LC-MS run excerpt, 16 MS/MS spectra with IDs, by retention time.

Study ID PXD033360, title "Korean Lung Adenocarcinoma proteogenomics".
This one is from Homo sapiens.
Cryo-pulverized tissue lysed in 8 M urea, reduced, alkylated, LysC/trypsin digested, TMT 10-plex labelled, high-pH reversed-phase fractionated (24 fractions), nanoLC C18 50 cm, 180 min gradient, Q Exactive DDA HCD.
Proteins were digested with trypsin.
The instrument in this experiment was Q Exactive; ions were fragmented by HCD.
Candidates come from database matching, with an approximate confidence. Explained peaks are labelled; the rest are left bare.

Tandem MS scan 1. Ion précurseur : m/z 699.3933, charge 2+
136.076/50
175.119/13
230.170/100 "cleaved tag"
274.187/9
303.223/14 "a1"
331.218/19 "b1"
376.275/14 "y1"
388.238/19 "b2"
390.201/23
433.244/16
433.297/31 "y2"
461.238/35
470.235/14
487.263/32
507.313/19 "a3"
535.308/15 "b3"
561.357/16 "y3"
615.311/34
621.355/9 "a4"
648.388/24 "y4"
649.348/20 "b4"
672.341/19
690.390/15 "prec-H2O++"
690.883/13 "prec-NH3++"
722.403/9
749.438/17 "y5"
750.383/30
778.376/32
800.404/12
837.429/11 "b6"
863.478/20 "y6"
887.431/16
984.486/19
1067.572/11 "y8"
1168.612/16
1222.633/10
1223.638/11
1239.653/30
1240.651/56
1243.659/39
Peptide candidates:
  (tmt)-TGFNTSQGK(tmt) (secure, 99%)
Measured neutral mass: 1396.772 Da

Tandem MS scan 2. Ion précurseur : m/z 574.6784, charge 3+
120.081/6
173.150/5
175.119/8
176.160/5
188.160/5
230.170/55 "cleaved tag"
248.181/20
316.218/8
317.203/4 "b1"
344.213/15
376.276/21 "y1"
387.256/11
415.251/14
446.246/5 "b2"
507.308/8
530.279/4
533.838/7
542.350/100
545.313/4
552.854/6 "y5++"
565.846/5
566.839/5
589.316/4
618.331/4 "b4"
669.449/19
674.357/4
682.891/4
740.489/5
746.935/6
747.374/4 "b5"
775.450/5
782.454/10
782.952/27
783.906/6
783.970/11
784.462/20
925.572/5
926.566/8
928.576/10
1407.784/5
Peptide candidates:
  (tmt)-SETAEELK(tmt)K(tmt) (probable, 90%)
Measured neutral mass: 1721.013 Da

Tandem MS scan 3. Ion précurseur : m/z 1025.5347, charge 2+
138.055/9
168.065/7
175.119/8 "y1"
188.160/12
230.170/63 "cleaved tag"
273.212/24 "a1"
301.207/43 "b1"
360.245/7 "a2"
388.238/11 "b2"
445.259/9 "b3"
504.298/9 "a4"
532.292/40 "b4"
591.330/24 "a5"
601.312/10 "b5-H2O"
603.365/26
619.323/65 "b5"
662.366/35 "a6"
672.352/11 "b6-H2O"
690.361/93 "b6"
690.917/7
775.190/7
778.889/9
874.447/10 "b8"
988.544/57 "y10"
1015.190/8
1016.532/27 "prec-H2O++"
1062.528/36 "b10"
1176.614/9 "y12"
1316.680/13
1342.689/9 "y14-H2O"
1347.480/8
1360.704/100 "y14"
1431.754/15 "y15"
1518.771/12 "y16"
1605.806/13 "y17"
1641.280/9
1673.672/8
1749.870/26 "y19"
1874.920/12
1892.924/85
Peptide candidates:
  (tmt)-ASGSSAPSSTPGTVSLSTAR (probable, 90%)
Measured neutral mass: 2049.055 Da

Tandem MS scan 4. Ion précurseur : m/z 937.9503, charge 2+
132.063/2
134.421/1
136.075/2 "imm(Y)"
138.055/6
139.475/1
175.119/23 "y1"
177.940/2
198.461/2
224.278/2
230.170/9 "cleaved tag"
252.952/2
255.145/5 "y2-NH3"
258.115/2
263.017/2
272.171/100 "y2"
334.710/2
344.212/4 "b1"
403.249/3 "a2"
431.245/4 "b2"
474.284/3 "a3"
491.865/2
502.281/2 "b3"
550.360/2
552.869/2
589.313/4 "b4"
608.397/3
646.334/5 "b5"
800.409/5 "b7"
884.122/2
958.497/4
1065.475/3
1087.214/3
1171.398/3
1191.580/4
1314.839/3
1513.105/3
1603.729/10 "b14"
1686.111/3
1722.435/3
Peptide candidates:
  (tmt)-NSASGPGWYGANPDPR (secure, 99%)
Measured neutral mass: 1873.886 Da

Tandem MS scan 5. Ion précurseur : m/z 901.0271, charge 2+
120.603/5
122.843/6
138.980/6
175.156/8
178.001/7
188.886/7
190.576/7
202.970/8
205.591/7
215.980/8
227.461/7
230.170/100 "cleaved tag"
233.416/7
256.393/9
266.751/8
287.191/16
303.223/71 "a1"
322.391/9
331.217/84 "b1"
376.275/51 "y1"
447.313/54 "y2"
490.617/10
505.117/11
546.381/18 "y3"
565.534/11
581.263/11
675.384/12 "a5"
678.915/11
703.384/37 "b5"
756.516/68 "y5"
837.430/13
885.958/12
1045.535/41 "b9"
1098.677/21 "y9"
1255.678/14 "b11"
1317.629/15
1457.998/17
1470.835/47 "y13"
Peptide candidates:
  (tmt)-TPTSSPASSPLVAK(tmt) (probable, 90%)
Measured neutral mass: 1800.040 Da

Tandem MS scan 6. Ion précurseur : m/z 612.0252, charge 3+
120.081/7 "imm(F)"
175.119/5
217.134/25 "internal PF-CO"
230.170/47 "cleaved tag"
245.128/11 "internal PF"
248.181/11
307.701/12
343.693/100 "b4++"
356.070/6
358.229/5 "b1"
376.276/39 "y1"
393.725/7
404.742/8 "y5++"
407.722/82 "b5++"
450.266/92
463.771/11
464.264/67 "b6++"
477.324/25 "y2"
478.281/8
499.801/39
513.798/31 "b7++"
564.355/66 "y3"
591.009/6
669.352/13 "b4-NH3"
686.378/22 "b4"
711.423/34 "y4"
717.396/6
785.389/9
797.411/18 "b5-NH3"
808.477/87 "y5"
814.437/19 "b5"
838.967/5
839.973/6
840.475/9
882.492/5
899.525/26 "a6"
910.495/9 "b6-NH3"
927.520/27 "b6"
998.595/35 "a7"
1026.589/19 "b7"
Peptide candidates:
  (tmt)-QRGDQLVPFSTK(tmt) (secure, 99%)
Measured neutral mass: 1833.054 Da

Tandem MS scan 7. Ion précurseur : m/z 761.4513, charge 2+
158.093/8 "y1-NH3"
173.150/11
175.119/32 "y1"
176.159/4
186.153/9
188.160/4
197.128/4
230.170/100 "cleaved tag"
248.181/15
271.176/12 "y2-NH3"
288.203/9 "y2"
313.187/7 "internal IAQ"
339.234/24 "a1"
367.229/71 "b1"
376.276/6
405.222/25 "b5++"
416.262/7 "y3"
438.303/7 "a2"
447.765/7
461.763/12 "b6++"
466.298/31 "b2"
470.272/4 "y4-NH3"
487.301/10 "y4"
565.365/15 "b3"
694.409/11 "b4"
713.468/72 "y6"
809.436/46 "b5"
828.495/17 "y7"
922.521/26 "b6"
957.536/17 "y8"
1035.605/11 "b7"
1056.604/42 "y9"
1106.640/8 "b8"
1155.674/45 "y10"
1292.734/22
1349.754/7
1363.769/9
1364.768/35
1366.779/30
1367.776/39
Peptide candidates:
  (tmt)-HVVEDLIAQIR (secure, 99%)
Measured neutral mass: 1520.888 Da

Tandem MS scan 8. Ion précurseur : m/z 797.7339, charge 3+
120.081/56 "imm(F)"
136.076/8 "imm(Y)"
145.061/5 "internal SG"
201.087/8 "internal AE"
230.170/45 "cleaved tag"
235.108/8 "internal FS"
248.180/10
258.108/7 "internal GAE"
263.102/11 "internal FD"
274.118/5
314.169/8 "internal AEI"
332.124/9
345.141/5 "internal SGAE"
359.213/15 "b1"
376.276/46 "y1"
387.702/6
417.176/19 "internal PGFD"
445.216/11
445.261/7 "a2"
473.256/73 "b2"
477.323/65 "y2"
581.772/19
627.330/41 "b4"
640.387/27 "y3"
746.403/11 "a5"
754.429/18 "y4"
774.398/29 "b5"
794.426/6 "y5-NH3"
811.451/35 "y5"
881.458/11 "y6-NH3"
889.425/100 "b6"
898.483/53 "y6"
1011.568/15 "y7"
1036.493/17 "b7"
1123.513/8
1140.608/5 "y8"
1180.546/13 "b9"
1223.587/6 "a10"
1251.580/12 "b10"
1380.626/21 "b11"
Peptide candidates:
  (tmt)-ENPGFDFSGAEISGNYTK(tmt) (secure, 99%)
Measured neutral mass: 2390.180 Da

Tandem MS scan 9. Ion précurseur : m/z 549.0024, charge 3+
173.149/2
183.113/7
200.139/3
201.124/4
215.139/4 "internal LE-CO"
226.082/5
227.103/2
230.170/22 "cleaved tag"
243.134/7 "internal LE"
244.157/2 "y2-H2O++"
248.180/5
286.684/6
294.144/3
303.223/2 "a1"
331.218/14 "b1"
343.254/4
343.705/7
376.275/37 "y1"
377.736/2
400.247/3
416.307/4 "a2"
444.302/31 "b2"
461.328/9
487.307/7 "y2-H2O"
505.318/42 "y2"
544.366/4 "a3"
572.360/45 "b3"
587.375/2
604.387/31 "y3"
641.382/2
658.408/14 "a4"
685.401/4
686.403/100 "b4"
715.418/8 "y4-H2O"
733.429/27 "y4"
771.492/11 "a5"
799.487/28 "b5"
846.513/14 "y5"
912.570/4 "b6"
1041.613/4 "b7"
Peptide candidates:
  (tmt)-TLQNILEVEK(tmt) (secure, 99%)
Measured neutral mass: 1643.985 Da

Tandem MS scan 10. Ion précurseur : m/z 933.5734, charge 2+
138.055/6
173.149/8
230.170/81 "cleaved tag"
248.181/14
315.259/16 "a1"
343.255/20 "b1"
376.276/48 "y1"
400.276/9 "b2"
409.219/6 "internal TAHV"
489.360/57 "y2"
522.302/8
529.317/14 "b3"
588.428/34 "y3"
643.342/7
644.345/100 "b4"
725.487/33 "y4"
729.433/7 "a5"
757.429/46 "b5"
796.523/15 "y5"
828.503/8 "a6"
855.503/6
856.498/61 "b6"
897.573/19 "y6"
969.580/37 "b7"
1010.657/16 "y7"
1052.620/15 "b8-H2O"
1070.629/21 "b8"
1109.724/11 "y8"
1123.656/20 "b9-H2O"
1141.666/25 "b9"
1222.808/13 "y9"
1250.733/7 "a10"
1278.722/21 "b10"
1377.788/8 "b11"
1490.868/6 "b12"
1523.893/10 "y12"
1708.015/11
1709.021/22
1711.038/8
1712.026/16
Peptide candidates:
  (tmt)-LGEDIVITAHVLK(tmt) (secure, 99%)
Measured neutral mass: 1865.132 Da

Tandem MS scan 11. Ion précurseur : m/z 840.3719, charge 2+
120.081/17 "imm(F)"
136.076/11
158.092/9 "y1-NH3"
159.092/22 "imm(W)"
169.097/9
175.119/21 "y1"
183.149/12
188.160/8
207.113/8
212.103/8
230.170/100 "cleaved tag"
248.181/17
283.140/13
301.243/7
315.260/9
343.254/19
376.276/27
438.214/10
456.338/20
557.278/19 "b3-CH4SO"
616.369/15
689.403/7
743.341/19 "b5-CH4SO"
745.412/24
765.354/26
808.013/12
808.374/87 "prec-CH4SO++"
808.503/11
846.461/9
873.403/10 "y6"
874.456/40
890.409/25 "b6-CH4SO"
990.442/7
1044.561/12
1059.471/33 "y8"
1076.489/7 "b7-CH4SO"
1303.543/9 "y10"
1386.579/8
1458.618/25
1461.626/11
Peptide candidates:
  (tmt)-M(ox)EDGEFWMSFR (probable, 90%)
Measured neutral mass: 1678.729 Da

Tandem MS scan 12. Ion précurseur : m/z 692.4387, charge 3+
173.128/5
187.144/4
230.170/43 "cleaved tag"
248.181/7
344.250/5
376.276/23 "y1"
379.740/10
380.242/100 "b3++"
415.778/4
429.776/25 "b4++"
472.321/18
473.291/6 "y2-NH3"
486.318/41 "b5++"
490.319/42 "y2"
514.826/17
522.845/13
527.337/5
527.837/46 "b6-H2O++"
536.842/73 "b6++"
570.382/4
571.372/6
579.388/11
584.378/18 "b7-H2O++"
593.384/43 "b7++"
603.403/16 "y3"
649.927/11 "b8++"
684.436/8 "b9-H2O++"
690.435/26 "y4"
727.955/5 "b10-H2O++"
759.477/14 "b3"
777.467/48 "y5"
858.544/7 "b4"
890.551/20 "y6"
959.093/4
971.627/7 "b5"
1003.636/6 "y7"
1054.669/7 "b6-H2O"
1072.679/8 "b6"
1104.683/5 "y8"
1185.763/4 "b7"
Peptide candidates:
  (tmt)-K(tmt)GDVLTLLSSINK(tmt) (secure, 99%)
Measured neutral mass: 2074.294 Da

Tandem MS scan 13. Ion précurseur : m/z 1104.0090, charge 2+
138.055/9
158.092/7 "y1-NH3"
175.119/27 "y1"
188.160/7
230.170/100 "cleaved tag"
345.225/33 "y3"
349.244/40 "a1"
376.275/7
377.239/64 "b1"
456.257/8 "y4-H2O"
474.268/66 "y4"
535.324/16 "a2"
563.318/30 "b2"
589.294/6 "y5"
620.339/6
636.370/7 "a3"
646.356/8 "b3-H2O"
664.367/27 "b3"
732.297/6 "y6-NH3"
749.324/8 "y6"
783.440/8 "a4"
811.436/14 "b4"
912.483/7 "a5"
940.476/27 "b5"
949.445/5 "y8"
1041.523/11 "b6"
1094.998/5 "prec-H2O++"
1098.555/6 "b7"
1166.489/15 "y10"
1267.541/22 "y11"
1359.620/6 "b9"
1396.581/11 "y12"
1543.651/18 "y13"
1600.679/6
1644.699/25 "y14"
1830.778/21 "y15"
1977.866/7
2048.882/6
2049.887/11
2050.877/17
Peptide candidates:
  (tmt)-FWTFETGC(cam)TVC(cam)DEGLR (secure, 99%)
Measured neutral mass: 2206.003 Da

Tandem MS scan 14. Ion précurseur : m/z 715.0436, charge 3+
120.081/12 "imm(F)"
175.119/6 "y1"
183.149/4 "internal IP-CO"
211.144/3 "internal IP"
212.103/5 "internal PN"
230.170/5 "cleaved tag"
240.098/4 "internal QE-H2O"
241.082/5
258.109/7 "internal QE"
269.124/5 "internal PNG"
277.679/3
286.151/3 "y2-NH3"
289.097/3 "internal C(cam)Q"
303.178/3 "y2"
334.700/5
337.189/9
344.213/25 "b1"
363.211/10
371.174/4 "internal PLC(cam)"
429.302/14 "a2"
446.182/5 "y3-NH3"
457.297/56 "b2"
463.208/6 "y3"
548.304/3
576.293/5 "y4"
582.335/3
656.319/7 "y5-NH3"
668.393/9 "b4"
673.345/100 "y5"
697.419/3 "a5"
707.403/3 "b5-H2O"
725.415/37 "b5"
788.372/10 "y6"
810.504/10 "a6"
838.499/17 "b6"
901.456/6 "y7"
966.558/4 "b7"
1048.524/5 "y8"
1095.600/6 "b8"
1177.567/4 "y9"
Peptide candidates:
  (tmt)-NIPNGLQEFLDPLC(cam)QR (secure, 99%)
Measured neutral mass: 2142.109 Da

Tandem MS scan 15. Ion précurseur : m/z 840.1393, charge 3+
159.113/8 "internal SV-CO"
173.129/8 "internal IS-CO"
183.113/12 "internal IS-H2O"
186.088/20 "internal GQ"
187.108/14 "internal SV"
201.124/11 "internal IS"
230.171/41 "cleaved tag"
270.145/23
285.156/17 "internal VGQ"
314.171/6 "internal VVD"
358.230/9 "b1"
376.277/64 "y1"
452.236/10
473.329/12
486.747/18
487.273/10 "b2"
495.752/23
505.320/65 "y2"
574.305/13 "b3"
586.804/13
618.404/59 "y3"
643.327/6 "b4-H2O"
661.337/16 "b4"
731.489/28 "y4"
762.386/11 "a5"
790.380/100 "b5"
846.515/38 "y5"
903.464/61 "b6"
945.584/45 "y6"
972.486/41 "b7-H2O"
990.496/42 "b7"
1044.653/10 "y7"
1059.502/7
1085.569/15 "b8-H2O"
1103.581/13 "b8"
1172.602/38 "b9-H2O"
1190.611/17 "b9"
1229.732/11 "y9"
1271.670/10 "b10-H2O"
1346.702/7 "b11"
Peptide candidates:
  (tmt)-QESSEISLSVGQVVDIIEK(tmt) (secure, 99%)
Measured neutral mass: 2517.396 Da

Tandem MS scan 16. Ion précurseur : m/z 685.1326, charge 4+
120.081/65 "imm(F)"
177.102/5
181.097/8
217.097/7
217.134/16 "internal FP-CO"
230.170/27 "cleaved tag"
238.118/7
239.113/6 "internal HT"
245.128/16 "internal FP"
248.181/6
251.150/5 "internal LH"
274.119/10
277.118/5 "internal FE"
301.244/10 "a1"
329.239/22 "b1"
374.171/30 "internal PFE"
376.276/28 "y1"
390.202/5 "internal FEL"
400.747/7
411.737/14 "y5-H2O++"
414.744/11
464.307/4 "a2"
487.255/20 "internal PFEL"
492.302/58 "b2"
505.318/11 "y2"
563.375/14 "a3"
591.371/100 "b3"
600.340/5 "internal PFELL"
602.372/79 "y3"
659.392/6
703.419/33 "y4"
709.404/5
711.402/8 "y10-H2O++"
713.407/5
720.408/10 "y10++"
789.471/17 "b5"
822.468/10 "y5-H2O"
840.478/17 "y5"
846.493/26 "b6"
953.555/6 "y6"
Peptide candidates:
  (tmt)-VYVPTGFSAFPFELLHTPEK(tmt) (secure, 99%)
Measured neutral mass: 2736.501 Da